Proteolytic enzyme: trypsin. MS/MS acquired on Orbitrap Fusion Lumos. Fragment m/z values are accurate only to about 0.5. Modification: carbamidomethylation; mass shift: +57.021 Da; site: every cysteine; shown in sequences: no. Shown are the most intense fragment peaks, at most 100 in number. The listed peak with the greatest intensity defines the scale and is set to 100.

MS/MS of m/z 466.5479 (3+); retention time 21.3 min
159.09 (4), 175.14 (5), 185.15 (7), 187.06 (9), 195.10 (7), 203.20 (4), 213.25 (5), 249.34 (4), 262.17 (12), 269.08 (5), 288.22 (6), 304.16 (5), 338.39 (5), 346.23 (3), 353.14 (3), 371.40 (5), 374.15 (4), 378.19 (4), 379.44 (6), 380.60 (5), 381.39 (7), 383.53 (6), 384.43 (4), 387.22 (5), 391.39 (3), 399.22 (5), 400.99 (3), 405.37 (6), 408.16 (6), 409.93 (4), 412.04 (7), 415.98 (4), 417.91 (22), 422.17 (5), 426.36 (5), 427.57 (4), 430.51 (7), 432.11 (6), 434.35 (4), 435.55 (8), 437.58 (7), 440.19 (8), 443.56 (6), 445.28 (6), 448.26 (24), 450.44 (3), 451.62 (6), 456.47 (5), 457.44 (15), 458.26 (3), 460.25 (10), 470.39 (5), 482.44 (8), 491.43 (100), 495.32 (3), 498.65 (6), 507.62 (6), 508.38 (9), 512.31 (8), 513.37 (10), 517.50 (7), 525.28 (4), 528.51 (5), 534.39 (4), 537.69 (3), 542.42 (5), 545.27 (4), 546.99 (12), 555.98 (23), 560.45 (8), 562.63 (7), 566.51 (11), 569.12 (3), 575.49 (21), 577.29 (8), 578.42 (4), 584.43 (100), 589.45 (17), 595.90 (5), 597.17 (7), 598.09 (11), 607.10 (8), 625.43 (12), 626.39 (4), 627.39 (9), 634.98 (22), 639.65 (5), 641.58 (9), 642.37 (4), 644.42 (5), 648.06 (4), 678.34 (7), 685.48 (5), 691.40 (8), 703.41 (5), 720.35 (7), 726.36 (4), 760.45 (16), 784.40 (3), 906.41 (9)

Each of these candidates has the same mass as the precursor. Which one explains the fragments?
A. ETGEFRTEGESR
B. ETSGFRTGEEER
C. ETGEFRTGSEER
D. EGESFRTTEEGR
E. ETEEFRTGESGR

A
Ion matches (b and y): 14 for A, 8 for B, 12 for C, 5 for D and 5 for E.

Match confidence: near certain
Assignments: 175.14 is y(1), 262.17 is y(2), 288.22 is b(3), 417.91 is y(7)++, 448.26 is y(4), 491.43 is y(8)++, 546.99 is y(9)-H2O++, 555.98 is y(9)++, 575.49 is y(10)-H2O++, 577.29 is y(5), 578.42 is y(5) M+1, 584.43 is y(10)++, 634.98 is y(11)++, 678.34 is y(6), 720.35 is b(6)